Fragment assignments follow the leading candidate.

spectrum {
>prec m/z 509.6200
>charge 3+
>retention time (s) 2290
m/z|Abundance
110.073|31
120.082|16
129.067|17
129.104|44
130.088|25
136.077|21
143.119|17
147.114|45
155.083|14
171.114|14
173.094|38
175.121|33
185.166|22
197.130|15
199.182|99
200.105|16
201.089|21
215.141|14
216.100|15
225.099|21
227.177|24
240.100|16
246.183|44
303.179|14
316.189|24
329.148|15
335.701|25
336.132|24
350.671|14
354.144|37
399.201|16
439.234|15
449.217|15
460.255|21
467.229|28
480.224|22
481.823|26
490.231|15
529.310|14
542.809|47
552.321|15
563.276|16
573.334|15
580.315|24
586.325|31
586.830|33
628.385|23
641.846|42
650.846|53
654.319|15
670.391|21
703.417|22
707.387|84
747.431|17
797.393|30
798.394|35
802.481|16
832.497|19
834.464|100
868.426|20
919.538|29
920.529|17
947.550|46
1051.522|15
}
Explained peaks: 147.114 -> y1, 246.183 -> y2, 747.431 -> y7, 834.464 -> y8, 947.550 -> y9, 542.809 -> y10++, 586.325 -> y11++, 650.846 -> y12++, 707.387 -> y13++, 227.177 -> b2, 580.315 -> b5, 129.104 -> y1-H2O, 130.088 -> y1-NH3, 641.846 -> y12-H2O++, 199.182 -> a2, 552.321 -> a5, 225.099 -> int. SH, 336.132 -> int. Q(+0.98)SH-H2O, 354.144 -> int. Q(+0.98)SH, 467.229 -> int. LQ(+0.98)SH, 110.073 -> imm H, 586.830 -> y11++ 13C
Leading candidate: ILQ(+0.98)SHISDTSVVVK, probability 90%
Chemical formula: C67H115N17O23
Calculated mass: 1525.8352 Da
Mass error: +2.0 ppm
Bonds covered: 9 of 13
Precursor neutral mass: 1525.838 Da

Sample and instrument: The specimen is from Homo sapiens. The digesting enzyme was trypsin. Tandem mass spectra were obtained by HCD.